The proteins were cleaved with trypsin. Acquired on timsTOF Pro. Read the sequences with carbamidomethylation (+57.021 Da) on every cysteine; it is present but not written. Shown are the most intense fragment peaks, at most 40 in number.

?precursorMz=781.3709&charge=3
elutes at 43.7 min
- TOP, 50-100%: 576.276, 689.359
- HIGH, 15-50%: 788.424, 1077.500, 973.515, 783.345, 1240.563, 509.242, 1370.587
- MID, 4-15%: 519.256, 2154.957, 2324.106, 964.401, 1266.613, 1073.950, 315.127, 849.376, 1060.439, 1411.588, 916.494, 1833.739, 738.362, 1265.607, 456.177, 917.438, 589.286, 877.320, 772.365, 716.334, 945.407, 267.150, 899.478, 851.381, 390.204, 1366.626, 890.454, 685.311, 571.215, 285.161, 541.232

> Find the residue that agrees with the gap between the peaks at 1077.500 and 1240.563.
The separation is 163.063, consistent with tyrosine (Y) at residue mass 163.063.

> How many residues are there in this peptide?
Peptide length = 20 residues.

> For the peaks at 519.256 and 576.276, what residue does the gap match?
Peak-to-peak difference 57.020; matches glycine (G), residue mass 57.021.

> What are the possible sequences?
FFVDPNEDIYEGQVIGENTR
Assignment confidence: 99%

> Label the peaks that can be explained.
390.204 y3
519.256 y4
576.276 y5
689.359 y6
788.424 y7
916.494 y8
973.515 y9
1265.607 y11
917.438 y16++
509.242 b4
849.376 b7
964.401 b8
1077.500 b9
1240.563 b10
738.362 y13-H2O++
267.150 a2
456.177 internal DPNE
1266.613 y11 isotope